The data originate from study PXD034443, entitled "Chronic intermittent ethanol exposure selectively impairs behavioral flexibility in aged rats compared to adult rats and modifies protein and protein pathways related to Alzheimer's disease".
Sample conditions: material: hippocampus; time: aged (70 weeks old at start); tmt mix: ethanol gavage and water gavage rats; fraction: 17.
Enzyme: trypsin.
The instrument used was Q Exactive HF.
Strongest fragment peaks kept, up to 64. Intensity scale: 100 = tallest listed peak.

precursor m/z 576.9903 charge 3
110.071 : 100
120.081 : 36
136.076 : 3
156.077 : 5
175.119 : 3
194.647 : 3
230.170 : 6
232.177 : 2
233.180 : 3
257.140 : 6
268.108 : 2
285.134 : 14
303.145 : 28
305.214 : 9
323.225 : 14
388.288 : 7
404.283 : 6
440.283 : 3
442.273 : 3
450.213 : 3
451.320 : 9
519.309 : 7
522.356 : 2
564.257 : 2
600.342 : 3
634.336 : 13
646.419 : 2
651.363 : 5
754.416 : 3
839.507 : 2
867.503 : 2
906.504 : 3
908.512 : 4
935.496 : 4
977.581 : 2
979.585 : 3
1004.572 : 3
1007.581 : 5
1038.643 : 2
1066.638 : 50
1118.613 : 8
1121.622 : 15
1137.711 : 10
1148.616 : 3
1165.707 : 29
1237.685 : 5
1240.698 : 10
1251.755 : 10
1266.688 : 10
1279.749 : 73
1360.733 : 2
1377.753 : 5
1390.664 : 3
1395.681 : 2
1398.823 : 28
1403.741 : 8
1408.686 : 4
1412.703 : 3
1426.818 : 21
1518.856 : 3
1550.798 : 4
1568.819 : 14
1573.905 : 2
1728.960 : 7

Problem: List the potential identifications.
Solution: (+304.21)-VDDK(+304.21)VNFHF [very strong, 99%]

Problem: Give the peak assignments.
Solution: 110.07 is Imm-H | 120.08 is Imm-F | 285.13 is y2-18 | 303.15 is y2 | 305.21 is tag ion | 404.28 is b1 | 450.21 is y3 | 519.31 is b2 | 564.26 is y4 | 634.34 is b3 | 646.42 is int(K(+304.21)VN) | 1038.64 is a4 | 1066.64 is b4 | 1137.71 is a5 | 1165.71 is b5 | 1251.76 is a6 | 1279.75 is b6 | 1398.82 is a7 | 1426.82 is b7 | 1728.96 is prec

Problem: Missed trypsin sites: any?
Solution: 1 (after K4).

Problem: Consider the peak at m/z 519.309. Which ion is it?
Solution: What appears at m/z 519.309 is b2, namely the first 2 residues (VD), charge 1+.